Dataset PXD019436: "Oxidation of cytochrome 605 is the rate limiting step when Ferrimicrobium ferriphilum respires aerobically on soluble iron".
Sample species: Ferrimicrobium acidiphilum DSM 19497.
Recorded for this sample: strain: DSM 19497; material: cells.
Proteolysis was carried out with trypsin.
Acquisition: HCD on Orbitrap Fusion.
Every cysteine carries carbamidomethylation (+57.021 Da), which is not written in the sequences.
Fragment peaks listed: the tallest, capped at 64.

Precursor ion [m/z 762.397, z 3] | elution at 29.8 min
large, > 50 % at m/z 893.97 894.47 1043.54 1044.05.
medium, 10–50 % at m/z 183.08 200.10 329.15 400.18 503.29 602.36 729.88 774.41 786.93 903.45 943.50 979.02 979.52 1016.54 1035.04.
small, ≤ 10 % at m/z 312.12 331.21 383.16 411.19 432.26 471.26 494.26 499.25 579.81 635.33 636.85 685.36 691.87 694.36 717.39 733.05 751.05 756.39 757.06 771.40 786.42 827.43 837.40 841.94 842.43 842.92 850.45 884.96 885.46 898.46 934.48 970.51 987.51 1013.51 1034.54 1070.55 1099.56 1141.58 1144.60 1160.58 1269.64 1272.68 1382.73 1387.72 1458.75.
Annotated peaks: y3 331.21 | y4 432.26 | y5 503.29 | y6 602.36 | y7 717.39 | y8 774.41 | y9 903.45 | y10 1016.54 | y11 1144.60 | y12 1272.68 | y12++ 636.85 | y13 1387.72 | y13++ 694.36 | y14 1458.75 | y14++ 729.88 | y15++ 786.42 | y16++ 850.45 | y17++ 893.97 | y18++ 943.50 | y19++ 979.02 | y20++ 1043.54 | b2 200.10 | b3 329.15 | b4 400.18 | b5 499.25 | b8 827.43 | b9 898.46 | b11 1141.58 | b12 1269.64 | b12++ 635.33 | b13 1382.73 | b13++ 691.87 | b14++ 756.39 | y13-H2O++ 685.36 | y16-NH3++ 841.94 | y17-H2O++ 884.96 | y19-NH3++ 970.51 | y20-H2O++ 1034.54 | y20-NH3++ 1035.04 | b2-NH3 183.08 | b3-NH3 312.12 | b4-NH3 383.16 | a5 471.26 | y15++ iso1 786.93 | y17++ iso1 894.47 | y19++ iso1 979.52 | y20++ iso1 1044.05
Best hit: AQEAVSQLADKQLEGDVATGVR (confident, 99%)
Mods: none
Molecular formula: C95H161N29O36
Calculated monoisotopic mass: 2284.1659 Da
Bonds covered: 18 of 21
Protein: Chaperonin GroEL (groL2, A0A0D8FWT3)
Position in protein: 420-441
Residues the ladder does not order: A1-Q2, G20-R22